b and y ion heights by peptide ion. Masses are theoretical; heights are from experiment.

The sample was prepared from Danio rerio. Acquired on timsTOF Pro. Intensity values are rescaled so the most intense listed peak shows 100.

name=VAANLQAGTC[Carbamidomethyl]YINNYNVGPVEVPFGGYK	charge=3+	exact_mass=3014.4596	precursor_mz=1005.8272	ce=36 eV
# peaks
356.193 -- 64 b4
424.219 -- 13 y4
469.277 -- 100 b5
498.263 -- 42 y9++
546.790 -- 87 y10++
571.287 -- 33 y5
575.301 -- 62 y11++
597.336 -- 65 b6
624.835 -- 43 y12++
668.340 -- 90 y6
668.373 -- 91 b7
681.856 -- 19 y13++
725.394 -- 14 b8
763.388 -- 74 y14++
767.409 -- 87 y7
826.442 -- 42 b9
877.431 -- 61 y16++
896.451 -- 45 y8
986.472 -- 46 b10
1092.572 -- 45 y10
1149.536 -- 30 b11
1149.594 -- 29 y11
1174.554 -- 48 y21++
1210.073 -- 30 y22++
1248.662 -- 16 y12
1262.620 -- 57 b12

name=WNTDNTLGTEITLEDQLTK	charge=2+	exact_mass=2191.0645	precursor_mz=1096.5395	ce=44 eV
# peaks
301.130 -- 27 b2
402.177 -- 58 b3
489.303 -- 43 y4
517.204 -- 20 b4
604.330 -- 100 y5
631.247 -- 55 b5
732.295 -- 42 b6
733.373 -- 40 y6
845.379 -- 9 b7
846.457 -- 41 y7
902.400 -- 22 b8
947.504 -- 49 y8
1003.448 -- 9 b9
1060.589 -- 61 y9
1132.491 -- 58 b10
1189.631 -- 20 y10
1245.575 -- 11 b11
1290.679 -- 13 y11
1347.700 -- 20 y12
1460.784 -- 10 y13

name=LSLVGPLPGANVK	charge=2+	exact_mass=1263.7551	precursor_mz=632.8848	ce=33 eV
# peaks
201.123 -- 64 b2
314.207 -- 15 b3
360.224 -- 83 y3
413.276 -- 65 b4
431.261 -- 59 y4
470.297 -- 56 b5
488.283 -- 79 y5
567.350 -- 15 b6
585.336 -- 47 y6
680.434 -- 85 b7
698.420 -- 35 y7
777.487 -- 67 b8
795.472 -- 71 y8
834.508 -- 30 b9
852.494 -- 100 y9
951.562 -- 15 y10
1064.646 -- 20 y11
1151.678 -- 15 y12

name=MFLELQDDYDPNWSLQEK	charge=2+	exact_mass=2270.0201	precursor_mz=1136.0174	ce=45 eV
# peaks
392.200 -- 26 b3
404.214 -- 10 y3
517.298 -- 64 y4
521.243 -- 30 b4
604.330 -- 9 y5
634.327 -- 50 b5
762.385 -- 100 b6
790.409 -- 34 y6
877.412 -- 29 b7
1001.505 -- 9 y8
1116.532 -- 29 y9
1155.503 -- 44 b9
1270.530 -- 37 b10
1394.622 -- 44 y11
1509.649 -- 11 y12

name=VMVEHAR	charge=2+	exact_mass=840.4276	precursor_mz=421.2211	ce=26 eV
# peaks
231.116 -- 5 b2
246.156 -- 9 y2
330.185 -- 8 b3
383.215 -- 66 y3
459.227 -- 6 b4
512.258 -- 79 y4
596.286 -- 11 b5
611.326 -- 100 y5
742.366 -- 14 y6

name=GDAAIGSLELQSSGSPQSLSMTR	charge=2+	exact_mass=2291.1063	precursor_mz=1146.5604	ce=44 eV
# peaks
276.167 -- 16 y2
315.130 -- 97 b4
407.207 -- 71 y3
428.214 -- 100 b5
485.235 -- 39 b6
494.239 -- 74 y4
572.267 -- 44 b7
607.323 -- 84 y5
685.352 -- 95 b8
694.355 -- 77 y6
814.394 -- 19 b9
919.467 -- 19 y8
927.478 -- 15 b10
1006.499 -- 16 y9
1055.537 -- 47 b11
1142.569 -- 32 b12
1150.552 -- 15 y11
1365.643 -- 81 y13
1373.654 -- 15 b15

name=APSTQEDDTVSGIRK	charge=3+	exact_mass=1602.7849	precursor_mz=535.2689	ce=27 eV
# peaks
237.163 -- 37 y4++
280.679 -- 13 y5++
303.214 -- 10 y2
357.177 -- 14 b4
380.737 -- 23 y7++
416.298 -- 12 y3
438.251 -- 15 y8++
473.319 -- 43 y4
485.235 -- 7 b5
495.764 -- 17 y9++
560.286 -- 12 y10++
560.352 -- 100 y5
614.278 -- 33 b6
624.315 -- 14 y11++
659.420 -- 50 y6
674.839 -- 18 y12++
718.355 -- 7 y13++
729.305 -- 17 b7
760.468 -- 10 y7
766.881 -- 16 y14++
844.332 -- 13 b8
875.495 -- 13 y8
945.380 -- 17 b9
990.521 -- 13 y9
1119.564 -- 9 y10

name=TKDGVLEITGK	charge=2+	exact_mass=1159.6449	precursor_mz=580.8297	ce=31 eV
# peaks
230.150 -- 54 b2
305.182 -- 96 y3
345.177 -- 100 b3
402.198 -- 33 b4
418.266 -- 50 y4
501.267 -- 52 b5
547.309 -- 93 y5
614.351 -- 36 b6
660.393 -- 89 y6
743.393 -- 42 b7
759.461 -- 48 y7
816.483 -- 89 y8
856.477 -- 9 b8
931.509 -- 96 y9
957.525 -- 10 b9
1014.547 -- 10 b10
1059.604 -- 9 y10

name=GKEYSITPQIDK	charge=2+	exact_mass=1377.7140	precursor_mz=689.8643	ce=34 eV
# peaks
262.140 -- 62 y2
315.166 -- 77 b3
375.224 -- 33 y3
478.230 -- 49 b4
503.282 -- 33 y4
565.262 -- 35 b5
600.335 -- 100 y5
678.346 -- 40 b6
701.383 -- 67 y6
779.393 -- 32 b7
814.467 -- 36 y7
901.499 -- 50 y8
1004.505 -- 10 b9
1064.562 -- 22 y9
1117.589 -- 59 b10
1193.605 -- 15 y10

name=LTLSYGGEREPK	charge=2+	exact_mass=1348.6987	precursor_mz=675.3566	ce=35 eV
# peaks
215.139 -- 63 b2
415.255 -- 28 b4
529.309 -- 28 y4
578.318 -- 34 b5
658.352 -- 100 y5
692.361 -- 52 b7
715.373 -- 30 y6
772.395 -- 51 y7
821.404 -- 39 b8
935.458 -- 76 y8
977.505 -- 72 b9
1022.490 -- 28 y9
1135.574 -- 76 y10

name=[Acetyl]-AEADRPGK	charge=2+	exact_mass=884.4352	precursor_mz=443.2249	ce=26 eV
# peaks
301.187 -- 100 y3
457.288 -- 79 y4
572.315 -- 45 y5
585.263 -- 15 b5
643.352 -- 53 y6
739.337 -- 17 b7
772.395 -- 58 y7

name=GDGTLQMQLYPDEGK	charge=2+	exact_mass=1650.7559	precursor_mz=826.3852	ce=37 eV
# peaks
230.077 -- 3 b3
331.125 -- 10 b4
333.177 -- 11 y3
444.209 -- 29 b5
448.204 -- 13 y4
545.257 -- 100 y5
572.267 -- 34 b6
703.308 -- 19 b7
708.320 -- 27 y6
821.404 -- 18 y7
831.367 -- 22 b8
944.451 -- 11 b9
949.463 -- 3 y8
1080.503 -- 13 y9
1107.514 -- 16 b10
1204.567 -- 8 b11
1208.562 -- 26 y10
1321.646 -- 4 y11

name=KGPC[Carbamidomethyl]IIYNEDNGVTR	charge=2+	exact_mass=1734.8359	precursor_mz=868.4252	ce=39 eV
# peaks
375.235 -- 14 y3
432.257 -- 61 y4
443.207 -- 61 b4
546.299 -- 100 y5
556.291 -- 94 b5
661.326 -- 49 y6
669.375 -- 86 b6
790.369 -- 55 y7
832.439 -- 55 b7
904.412 -- 69 y8
1067.475 -- 30 y9
1180.559 -- 54 y10
1190.551 -- 15 b10
1293.643 -- 42 y11
1304.594 -- 13 b11
1453.674 -- 13 y12